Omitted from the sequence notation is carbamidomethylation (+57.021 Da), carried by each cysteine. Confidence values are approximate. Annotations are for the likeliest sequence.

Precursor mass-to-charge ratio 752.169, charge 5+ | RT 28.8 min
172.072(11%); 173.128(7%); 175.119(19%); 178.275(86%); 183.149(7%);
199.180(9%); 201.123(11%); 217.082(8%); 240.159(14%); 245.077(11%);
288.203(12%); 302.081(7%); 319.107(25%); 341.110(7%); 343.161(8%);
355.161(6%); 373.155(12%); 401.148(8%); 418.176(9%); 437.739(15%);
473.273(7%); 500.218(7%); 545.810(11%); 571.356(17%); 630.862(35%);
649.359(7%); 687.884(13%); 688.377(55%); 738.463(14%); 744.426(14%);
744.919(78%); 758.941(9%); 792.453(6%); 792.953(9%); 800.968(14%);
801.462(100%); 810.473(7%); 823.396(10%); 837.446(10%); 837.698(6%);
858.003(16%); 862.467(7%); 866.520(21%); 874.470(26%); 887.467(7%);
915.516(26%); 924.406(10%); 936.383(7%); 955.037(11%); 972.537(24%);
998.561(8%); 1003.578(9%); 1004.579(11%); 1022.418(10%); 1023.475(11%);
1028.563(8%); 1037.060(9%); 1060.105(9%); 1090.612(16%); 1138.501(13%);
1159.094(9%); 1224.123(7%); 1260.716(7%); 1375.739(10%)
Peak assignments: {"y14++": 801.462, "y13++": 744.919, "y12++": 688.377, "y11++": 630.862, "y16++": 915.516, "b3": 319.107, "y17++": 972.537, "y7": 866.520, "y1": 175.119, "y9": 1090.612, "y15++": 858.003, "y6": 738.463, "y2": 288.203, "int(ED)": 245.077, "y9++": 545.810, "b2": 172.072, "y8 isotope": 1004.579, "int(LS)": 201.123, "y12": 1375.739, "y8": 1003.578, "y18++": 1037.060, "y20++": 1159.094, "b4": 418.176, "y14-NH3++": 792.953, "int(ED-CO)": 217.082, "int(NDI)": 343.161, "b4-NH3": 401.148, "b5-NH3": 500.218, "y11": 1260.716, "b3-NH3": 302.081, "int(LS-CO)": 173.128, "y14-H2O++": 792.453}
Ranking:
- GNM(ox)VVLVHDSGDAEDEENDILLN(deam)GLSHQSHLILR (prob. 98%)
Explained intensity: 60%; Observed mass: 3755.809 Da; Order not shown by the fragments: G1-N2, V5-E14, D15-E16, G24-L25, S29-I32

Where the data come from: Protein digestion was performed with trypsin. The instrument used was Orbitrap Fusion Lumos.